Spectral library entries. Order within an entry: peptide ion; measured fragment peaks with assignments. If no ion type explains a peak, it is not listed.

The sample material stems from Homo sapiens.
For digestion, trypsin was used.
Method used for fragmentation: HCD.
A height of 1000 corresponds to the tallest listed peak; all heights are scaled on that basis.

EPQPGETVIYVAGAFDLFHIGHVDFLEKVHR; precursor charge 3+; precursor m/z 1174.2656
m/z:284.122 | intensity:1000 | annotation:internal PGE
m/z:1336.706 | intensity:806 | annotation:y11
m/z:337.149 | intensity:774 | annotation:b3-H2O
m/z:928.531 | intensity:733 | annotation:y7
m/z:1285.670 | intensity:507 | annotation:y22++
m/z:1342.209 | intensity:479 | annotation:y23++
m/z:1154.600 | intensity:395 | annotation:y20++
m/z:539.339 | intensity:340 | annotation:y4
m/z:385.170 | intensity:318 | annotation:internal PGET
m/z:1204.132 | intensity:309 | annotation:y21++
m/z:1119.078 | intensity:301 | annotation:y19++
m/z:175.118 | intensity:288 | annotation:y1
m/z:491.223 | intensity:283 | annotation:b5-H2O
m/z:620.265 | intensity:279 | annotation:b6-H2O
m/z:924.002 | intensity:265 | annotation:y15++
m/z:1043.560 | intensity:259 | annotation:y8
m/z:1449.788 | intensity:242 | annotation:y12
m/z:155.081 | intensity:240 | annotation:internal PG
m/z:209.091 | intensity:232 | annotation:b2-H2O
m/z:1586.839 | intensity:214 | annotation:y13
m/z:1391.745 | intensity:205 | annotation:y24++
m/z:1583.824 | intensity:202 | annotation:y28++
m/z:484.238 | intensity:199 | annotation:internal PGETV
m/z:1142.629 | intensity:192 | annotation:y9
m/z:597.321 | intensity:181 | annotation:internal PGETVI
m/z:187.071 | intensity:173 | annotation:internal GE
m/z:110.071 | intensity:168 | annotation:Imm-H
m/z:226.118 | intensity:165 | annotation:internal PQ
m/z:270.107 | intensity:159 | annotation:internal GET-H2O
m/z:1442.267 | intensity:151 | annotation:y25++
m/z:1279.675 | intensity:141 | annotation:y10
m/z:136.075 | intensity:128 | annotation:Imm-Y
m/z:793.929 | intensity:126 | annotation:y13++
m/z:721.311 | intensity:125 | annotation:b7-H2O
m/z:312.178 | intensity:125 | annotation:y2
m/z:411.244 | intensity:125 | annotation:y3
m/z:668.379 | intensity:105 | annotation:y5
m/z:1847.003 | intensity:99 | annotation:y15
m/z:120.080 | intensity:95 | annotation:Imm-F
m/z:355.159 | intensity:95 | annotation:b3
m/z:1055.043 | intensity:93 | annotation:y17++
m/z:288.118 | intensity:83 | annotation:internal GET
Estimated probability: 99%

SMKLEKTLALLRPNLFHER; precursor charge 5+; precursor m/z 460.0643
m/z:683.390 | intensity:1000 | annotation:y11++
m/z:647.871 | intensity:598 | annotation:y10++
m/z:441.219 | intensity:462 | annotation:y3
m/z:591.330 | intensity:420 | annotation:y9++
m/z:120.081 | intensity:390 | annotation:Imm-F
m/z:187.144 | intensity:359 | annotation:internal TL-CO
m/z:455.929 | intensity:348 | annotation:y11+++
m/z:191.084 | intensity:338 | annotation:a2
m/z:456.661 | intensity:292 | annotation:prec-NH3^5
m/z:456.863 | intensity:285 | annotation:prec-NH3^5 13C
m/z:456.462 | intensity:211 | annotation:prec-H2O^5
m/z:589.299 | intensity:205 | annotation:b5
m/z:457.063 | intensity:174 | annotation:prec-NH3^5 13C2
m/z:739.931 | intensity:171 | annotation:y12++
m/z:493.624 | intensity:164 | annotation:y12+++
m/z:304.161 | intensity:150 | annotation:y2
m/z:215.139 | intensity:139 | annotation:internal TL
m/z:499.324 | intensity:132 | annotation:internal KLEK
m/z:798.466 | intensity:129 | annotation:b14++
m/z:432.250 | intensity:129 | annotation:y10+++
m/z:157.133 | intensity:127 | annotation:internal LA-CO
m/z:532.648 | intensity:127 | annotation:b14+++
m/z:570.676 | intensity:125 | annotation:b15+++ 13C
m/z:221.113 | intensity:124 | annotation:y3++
m/z:175.119 | intensity:123 | annotation:y1
m/z:717.396 | intensity:113 | annotation:b6
m/z:790.458 | intensity:112 | annotation:y13++
m/z:570.339 | intensity:109 | annotation:b15+++
m/z:588.287 | intensity:104 | annotation:y4
m/z:110.071 | intensity:103 | annotation:Imm-H
m/z:185.128 | intensity:98 | annotation:internal LA
m/z:219.079 | intensity:95 | annotation:b2
m/z:650.714 | intensity:79 | annotation:y16+++
m/z:371.227 | intensity:67 | annotation:internal KLE
m/z:534.787 | intensity:66 | annotation:y8++
m/z:409.725 | intensity:62 | annotation:b7++
m/z:912.462 | intensity:56 | annotation:y7
m/z:570.005 | intensity:55 | annotation:y14+++
m/z:456.735 | intensity:55 | annotation:y7++
m/z:674.880 | intensity:53 | annotation:y11-NH3++
m/z:197.128 | intensity:48 | annotation:internal TL-H2O
Estimated probability: 99%

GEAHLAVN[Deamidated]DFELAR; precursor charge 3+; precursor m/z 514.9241
m/z:120.081 | intensity:1000 | annotation:Imm-F
m/z:488.283 | intensity:584 | annotation:y4
m/z:359.240 | intensity:498 | annotation:y3
m/z:175.119 | intensity:323 | annotation:y1
m/z:579.290 | intensity:258 | annotation:b6
m/z:102.055 | intensity:220 | annotation:Imm-E
m/z:246.156 | intensity:205 | annotation:y2
m/z:635.351 | intensity:201 | annotation:y5
m/z:110.072 | intensity:188 | annotation:Imm-H
m/z:908.409 | intensity:179 | annotation:b9
m/z:159.077 | intensity:135 | annotation:a2
m/z:508.251 | intensity:129 | annotation:b5
m/z:470.273 | intensity:125 | annotation:y4-H2O
m/z:678.359 | intensity:116 | annotation:b7
m/z:750.378 | intensity:112 | annotation:y6
m/z:395.166 | intensity:92 | annotation:b4
m/z:185.128 | intensity:89 | annotation:internal LA
m/z:187.072 | intensity:85 | annotation:b2
m/z:158.092 | intensity:78 | annotation:y1-NH3
m/z:551.295 | intensity:78 | annotation:a6
m/z:865.401 | intensity:77 | annotation:y7
m/z:367.172 | intensity:72 | annotation:a4
m/z:322.187 | intensity:72 | annotation:internal AHL
m/z:277.117 | intensity:69 | annotation:internal FE
m/z:229.130 | intensity:66 | annotation:y2-NH3
m/z:249.124 | intensity:62 | annotation:internal FE-CO
m/z:480.257 | intensity:61 | annotation:a5
m/z:157.134 | intensity:60 | annotation:internal LA-CO
m/z:231.060 | intensity:57 | annotation:internal N[Deamidated]D
m/z:209.103 | intensity:54 | annotation:internal AH
m/z:650.359 | intensity:53 | annotation:a7
m/z:793.380 | intensity:52 | annotation:b8
m/z:203.067 | intensity:51 | annotation:internal N[Deamidated]D-CO
m/z:201.087 | intensity:47 | annotation:internal EA
Estimated probability: 99%

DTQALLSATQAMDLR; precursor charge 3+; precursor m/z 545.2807
m/z:288.204 | intensity:1000 | annotation:y2
m/z:605.310 | intensity:673 | annotation:y5
m/z:175.120 | intensity:484 | annotation:y1
m/z:534.273 | intensity:345 | annotation:y4
m/z:101.072 | intensity:345 | annotation:Imm-Q
m/z:189.088 | intensity:338 | annotation:a2
m/z:733.369 | intensity:299 | annotation:y6
m/z:416.179 | intensity:248 | annotation:b4
m/z:201.125 | intensity:212 | annotation:internal LS
m/z:199.072 | intensity:199 | annotation:b2-H2O
m/z:104.054 | intensity:196 | annotation:Imm-M
m/z:217.083 | intensity:194 | annotation:b2
m/z:327.132 | intensity:194 | annotation:b3-H2O
m/z:403.232 | intensity:191 | annotation:y3
m/z:992.487 | intensity:187 | annotation:y9
m/z:230.115 | intensity:179 | annotation:internal TQ
m/z:834.415 | intensity:175 | annotation:y7
m/z:529.265 | intensity:167 | annotation:b5
m/z:185.129 | intensity:146 | annotation:internal AL
m/z:345.141 | intensity:134 | annotation:b3
m/z:716.342 | intensity:131 | annotation:y6-NH3
m/z:173.129 | intensity:129 | annotation:internal LS-CO
m/z:157.134 | intensity:127 | annotation:internal AL-CO
m/z:183.114 | intensity:120 | annotation:internal LS-H2O
m/z:200.103 | intensity:114 | annotation:internal QA
m/z:398.170 | intensity:105 | annotation:b4-H2O
m/z:229.119 | intensity:96 | annotation:internal DL
m/z:974.468 | intensity:95 | annotation:y9-H2O
m/z:159.077 | intensity:83 | annotation:internal SA
m/z:158.093 | intensity:83 | annotation:y1-NH3
Estimated probability: 99%